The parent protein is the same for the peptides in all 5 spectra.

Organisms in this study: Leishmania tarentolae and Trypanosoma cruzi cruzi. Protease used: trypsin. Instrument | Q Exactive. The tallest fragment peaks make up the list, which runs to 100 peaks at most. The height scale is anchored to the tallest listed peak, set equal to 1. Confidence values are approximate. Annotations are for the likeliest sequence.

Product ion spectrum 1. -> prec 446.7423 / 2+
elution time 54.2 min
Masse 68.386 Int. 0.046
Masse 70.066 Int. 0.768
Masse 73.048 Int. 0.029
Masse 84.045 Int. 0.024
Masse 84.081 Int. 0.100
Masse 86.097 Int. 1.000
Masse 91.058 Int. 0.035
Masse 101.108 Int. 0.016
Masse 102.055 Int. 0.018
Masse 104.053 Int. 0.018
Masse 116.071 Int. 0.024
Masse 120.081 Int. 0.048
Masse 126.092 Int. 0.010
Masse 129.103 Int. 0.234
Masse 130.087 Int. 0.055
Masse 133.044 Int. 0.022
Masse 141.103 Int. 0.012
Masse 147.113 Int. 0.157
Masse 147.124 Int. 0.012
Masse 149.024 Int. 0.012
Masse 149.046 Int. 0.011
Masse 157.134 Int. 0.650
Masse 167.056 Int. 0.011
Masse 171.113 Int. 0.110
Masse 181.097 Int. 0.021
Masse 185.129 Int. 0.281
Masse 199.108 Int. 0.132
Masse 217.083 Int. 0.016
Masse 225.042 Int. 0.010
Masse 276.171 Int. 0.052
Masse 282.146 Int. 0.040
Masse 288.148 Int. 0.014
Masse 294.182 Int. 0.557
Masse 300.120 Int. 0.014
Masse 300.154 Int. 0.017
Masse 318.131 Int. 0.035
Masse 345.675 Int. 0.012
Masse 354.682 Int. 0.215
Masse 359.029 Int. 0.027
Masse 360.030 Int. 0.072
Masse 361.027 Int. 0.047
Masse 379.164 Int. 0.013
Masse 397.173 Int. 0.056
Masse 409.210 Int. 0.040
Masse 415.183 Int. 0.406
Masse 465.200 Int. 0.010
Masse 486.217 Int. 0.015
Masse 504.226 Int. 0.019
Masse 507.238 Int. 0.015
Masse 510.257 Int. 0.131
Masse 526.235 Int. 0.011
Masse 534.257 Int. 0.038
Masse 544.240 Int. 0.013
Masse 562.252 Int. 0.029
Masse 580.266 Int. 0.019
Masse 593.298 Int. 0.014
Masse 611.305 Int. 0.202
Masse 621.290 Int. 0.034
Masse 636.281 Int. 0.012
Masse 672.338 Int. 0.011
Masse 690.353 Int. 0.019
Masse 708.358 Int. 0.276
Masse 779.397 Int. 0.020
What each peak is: y1 147.11, y2 294.18, y3 409.21, y4 510.26, y5 611.31, y6 708.36, y6²⁺ 354.68, y7 779.40, b2 185.13, y1-H2O 129.10, y1-NH3 130.09, y2-H2O 276.17, y5-H2O 593.30, y6-H2O 690.35, y6-H2O²⁺ 345.68, a2 157.13, int. PT-CO 171.11, int. PT-H2O 181.10, int. PT 199.11, int. TD 217.08, int. PTT-H2O 282.15, int. TTD-H2O 300.12, int. PTT 300.15, int. TTD 318.13, int. PTTD 415.18, int. TTDF 465.20, int. PTTDF 562.25, imm(P) 70.07, imm(K-NH3) 84.08, imm(L/I) 86.10, imm(K) 101.11, imm(F) 120.08
Peptide candidates:
1) LAPTTDFK	firm

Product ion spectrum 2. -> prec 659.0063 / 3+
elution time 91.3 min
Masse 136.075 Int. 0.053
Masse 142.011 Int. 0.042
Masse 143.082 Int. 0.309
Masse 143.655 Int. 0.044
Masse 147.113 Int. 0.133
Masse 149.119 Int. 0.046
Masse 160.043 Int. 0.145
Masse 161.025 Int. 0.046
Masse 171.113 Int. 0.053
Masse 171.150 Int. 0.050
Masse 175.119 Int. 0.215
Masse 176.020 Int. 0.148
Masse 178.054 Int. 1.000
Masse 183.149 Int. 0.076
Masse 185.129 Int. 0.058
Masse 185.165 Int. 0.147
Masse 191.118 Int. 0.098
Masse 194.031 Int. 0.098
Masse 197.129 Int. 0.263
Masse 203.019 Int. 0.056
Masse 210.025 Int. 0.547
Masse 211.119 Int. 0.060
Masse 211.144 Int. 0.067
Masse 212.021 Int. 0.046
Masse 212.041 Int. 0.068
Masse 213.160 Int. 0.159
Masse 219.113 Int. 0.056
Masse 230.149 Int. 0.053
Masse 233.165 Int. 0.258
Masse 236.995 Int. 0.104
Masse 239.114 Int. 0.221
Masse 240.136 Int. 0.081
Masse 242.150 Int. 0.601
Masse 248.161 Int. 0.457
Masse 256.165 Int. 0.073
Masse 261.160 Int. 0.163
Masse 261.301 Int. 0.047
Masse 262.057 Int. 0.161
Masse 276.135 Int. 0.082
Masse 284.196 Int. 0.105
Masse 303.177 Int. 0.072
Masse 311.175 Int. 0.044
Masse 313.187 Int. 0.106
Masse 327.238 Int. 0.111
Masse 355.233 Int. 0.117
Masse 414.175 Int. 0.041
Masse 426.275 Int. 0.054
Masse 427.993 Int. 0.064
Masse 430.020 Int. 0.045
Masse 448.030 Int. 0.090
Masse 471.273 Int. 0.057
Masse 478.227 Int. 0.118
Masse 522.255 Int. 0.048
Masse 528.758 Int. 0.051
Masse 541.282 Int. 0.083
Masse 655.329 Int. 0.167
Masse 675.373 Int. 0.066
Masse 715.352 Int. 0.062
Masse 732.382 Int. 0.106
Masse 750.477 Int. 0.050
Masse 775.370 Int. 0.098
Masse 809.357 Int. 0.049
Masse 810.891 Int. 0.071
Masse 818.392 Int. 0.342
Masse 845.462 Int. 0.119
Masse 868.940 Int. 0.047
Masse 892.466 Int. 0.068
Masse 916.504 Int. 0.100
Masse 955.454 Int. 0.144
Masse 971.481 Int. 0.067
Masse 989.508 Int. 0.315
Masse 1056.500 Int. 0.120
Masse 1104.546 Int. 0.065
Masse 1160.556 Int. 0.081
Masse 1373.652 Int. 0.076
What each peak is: y1 147.11, y2 248.16, y7 892.47, y8 989.51, y10 1160.56, y13²⁺ 775.37, y14²⁺ 810.89, b2 143.08, b3 242.15, b4 355.23, b5 426.28, y2-H2O 230.15, y8-H2O 971.48, a4 327.24, int. AVL 284.20, int. QNGN 414.18
Peptide candidates:
1) AAVLAFQNGNPPERFDTK	firm

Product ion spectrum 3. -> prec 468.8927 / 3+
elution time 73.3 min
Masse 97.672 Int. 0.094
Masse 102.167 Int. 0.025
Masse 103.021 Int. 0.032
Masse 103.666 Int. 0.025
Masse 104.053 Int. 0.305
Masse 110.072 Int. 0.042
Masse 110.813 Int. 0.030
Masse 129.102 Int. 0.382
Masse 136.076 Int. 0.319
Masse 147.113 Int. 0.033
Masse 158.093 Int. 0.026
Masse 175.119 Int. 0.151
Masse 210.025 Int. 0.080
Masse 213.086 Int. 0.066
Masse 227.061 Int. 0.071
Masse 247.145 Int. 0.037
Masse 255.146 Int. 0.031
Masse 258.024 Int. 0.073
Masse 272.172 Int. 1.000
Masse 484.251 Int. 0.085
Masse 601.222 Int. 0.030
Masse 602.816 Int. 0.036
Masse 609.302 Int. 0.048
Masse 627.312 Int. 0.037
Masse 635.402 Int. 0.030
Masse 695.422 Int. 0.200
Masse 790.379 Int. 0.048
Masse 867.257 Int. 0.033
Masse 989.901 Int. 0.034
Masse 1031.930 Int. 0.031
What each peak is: y1 175.12, y2 272.17, y4 484.25, b5 627.31, b6 790.38, y1-NH3 158.09, y2-NH3 255.15, b5-H2O 609.30, int. PD 213.09, imm(M) 104.05, imm(Y) 136.08
Peptide candidates:
1) AYKYTYMPDPR	firm

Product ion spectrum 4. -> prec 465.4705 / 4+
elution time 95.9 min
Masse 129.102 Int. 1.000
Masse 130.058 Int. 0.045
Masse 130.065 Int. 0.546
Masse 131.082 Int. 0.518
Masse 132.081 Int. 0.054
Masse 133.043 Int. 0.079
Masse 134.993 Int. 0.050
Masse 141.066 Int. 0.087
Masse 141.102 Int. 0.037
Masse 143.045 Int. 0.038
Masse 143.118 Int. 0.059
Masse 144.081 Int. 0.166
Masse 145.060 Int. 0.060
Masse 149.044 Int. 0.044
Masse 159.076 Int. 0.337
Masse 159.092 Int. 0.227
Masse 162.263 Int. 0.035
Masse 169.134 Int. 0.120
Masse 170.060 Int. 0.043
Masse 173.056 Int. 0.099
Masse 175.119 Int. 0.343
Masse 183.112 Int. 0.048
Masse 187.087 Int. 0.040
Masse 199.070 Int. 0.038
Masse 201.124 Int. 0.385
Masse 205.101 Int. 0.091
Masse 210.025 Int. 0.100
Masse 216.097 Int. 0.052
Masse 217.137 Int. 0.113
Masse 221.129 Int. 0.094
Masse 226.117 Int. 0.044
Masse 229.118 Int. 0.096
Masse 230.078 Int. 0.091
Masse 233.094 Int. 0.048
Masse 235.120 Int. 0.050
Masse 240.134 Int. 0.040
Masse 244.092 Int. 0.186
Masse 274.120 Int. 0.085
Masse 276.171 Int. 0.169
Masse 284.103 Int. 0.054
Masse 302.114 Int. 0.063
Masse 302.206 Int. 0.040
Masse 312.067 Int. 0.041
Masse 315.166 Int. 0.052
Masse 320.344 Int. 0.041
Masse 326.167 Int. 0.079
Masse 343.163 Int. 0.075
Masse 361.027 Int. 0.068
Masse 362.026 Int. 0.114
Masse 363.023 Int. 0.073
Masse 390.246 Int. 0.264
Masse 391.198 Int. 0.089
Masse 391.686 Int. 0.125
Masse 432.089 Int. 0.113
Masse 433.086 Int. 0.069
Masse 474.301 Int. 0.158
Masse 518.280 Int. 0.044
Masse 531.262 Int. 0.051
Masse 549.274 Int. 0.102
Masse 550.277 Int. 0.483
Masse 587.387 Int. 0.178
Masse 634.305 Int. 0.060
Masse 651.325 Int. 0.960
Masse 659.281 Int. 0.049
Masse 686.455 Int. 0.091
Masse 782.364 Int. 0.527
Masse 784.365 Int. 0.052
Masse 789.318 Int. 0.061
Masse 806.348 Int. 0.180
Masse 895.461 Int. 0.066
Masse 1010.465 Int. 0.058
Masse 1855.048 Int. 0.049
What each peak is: y1 175.12, y3 390.25, y4 550.28, y5 651.33, y5²⁺ 326.17, y6 782.36, y6²⁺ 391.69, b2 159.08, b2-H2O 141.07, b5-H2O 531.26, a2 131.08, int. DL-CO 201.12, int. MT-CO 205.10, int. DL 229.12, int. ND 230.08, int. MT 233.09, int. DW-CO 274.12, int. FK 276.17, int. DW 302.11, int. NDL 343.16, int. FKD 391.20, imm(C(cam)) 133.04, imm(W) 159.09
Peptide candidates:
1) GTFKDWNDLMTC[Carbamidomethyl]SKR	firm

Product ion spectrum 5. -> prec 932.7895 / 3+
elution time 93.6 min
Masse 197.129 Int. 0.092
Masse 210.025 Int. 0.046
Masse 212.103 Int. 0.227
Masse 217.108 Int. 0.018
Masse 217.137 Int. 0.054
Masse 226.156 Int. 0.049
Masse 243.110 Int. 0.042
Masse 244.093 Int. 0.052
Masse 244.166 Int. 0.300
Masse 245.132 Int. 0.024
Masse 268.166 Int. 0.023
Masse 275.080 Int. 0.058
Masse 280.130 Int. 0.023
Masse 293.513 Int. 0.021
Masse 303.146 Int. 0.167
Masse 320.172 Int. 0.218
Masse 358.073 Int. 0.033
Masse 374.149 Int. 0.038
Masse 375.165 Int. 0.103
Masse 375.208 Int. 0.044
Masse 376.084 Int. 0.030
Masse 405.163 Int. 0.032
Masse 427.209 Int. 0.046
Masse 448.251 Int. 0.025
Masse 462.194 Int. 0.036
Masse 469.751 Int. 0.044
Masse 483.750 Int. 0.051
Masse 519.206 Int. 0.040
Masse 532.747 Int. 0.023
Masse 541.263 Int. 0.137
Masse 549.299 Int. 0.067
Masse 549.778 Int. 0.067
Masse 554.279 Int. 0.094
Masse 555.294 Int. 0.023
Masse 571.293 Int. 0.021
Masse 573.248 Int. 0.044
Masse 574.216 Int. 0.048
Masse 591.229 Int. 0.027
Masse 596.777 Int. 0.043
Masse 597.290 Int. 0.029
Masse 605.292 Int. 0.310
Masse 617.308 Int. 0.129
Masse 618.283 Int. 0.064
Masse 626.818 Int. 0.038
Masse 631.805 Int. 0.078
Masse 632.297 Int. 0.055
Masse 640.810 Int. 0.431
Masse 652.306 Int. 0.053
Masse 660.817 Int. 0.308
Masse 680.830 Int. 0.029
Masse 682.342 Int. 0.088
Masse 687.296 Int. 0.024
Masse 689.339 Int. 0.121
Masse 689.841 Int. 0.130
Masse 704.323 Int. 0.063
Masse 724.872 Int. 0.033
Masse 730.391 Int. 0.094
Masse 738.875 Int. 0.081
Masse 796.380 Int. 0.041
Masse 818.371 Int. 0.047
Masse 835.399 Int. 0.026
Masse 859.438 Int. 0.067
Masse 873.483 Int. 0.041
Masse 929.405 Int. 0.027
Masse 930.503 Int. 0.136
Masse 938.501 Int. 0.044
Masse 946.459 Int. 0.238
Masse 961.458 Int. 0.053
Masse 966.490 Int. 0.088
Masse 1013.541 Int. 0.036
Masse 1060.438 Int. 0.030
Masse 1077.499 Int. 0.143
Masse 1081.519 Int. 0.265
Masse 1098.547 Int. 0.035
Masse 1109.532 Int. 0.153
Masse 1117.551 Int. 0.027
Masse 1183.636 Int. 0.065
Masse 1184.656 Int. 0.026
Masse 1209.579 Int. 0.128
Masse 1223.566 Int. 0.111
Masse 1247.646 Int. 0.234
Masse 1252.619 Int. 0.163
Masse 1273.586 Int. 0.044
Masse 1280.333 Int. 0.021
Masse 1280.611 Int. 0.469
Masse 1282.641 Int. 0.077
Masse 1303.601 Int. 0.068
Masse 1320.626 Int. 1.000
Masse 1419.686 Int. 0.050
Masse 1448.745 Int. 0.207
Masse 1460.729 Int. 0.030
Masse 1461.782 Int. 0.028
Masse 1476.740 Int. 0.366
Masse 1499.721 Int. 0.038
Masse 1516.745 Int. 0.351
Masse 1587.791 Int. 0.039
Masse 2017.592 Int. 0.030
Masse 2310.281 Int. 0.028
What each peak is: y2 244.17, y3 375.21, y5 617.31, y6 730.39, y7 859.44, y8 946.46, y9 1109.53, y10 1223.57, y11 1320.63, y11²⁺ 660.82, y12 1419.69, y13 1516.75, y14 1587.79, b2 320.17, b4 554.28, b5 682.34, b6 796.38, b7²⁺ 427.21, b8 966.49, b8²⁺ 483.75, b9 1081.52, b9²⁺ 541.26, b10 1209.58, b10²⁺ 605.29, b11 1280.61, b11²⁺ 640.81, b12²⁺ 689.34, b13 1476.74, b13²⁺ 738.88, y2-H2O 226.16, y11-NH3 1303.60, y11-NH3²⁺ 652.31, y13-NH3 1499.72, b2-NH3 303.15, b7-H2O 835.40, b9-NH3²⁺ 532.75, b10-NH3²⁺ 596.78, b11-H2O²⁺ 631.81, b11-NH3²⁺ 632.30, b12-NH3²⁺ 680.83, a8 938.50, a11 1252.62, a13 1448.75, int. PV 197.13, int. PN 212.10, int. QN 243.11, int. DQ 244.09, int. APV 268.17, int. NQM 374.15, int. PNY 375.17, int. PNYSEI 704.32, b12²⁺ iso1 689.84
Peptide candidates:
1) YRPHQNGIDQAPVPNYSEINQMPK	firm

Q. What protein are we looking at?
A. Small ribosomal subunit protein mS41 (LtaPh_3306500, A0A640KQY2, Leishmania tarentolae).

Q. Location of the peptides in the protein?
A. AYKYTYMPDPR (17-27), LAPTTDFK (67-74), GTFKDWNDLMTCSKR (75-89), AAVLAFQNGNPPERFDTK (106-123), YRPHQNGIDQAPVPNYSEINQMPK (149-172).

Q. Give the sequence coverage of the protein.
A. Of 190 residues, they cover 76 (40%).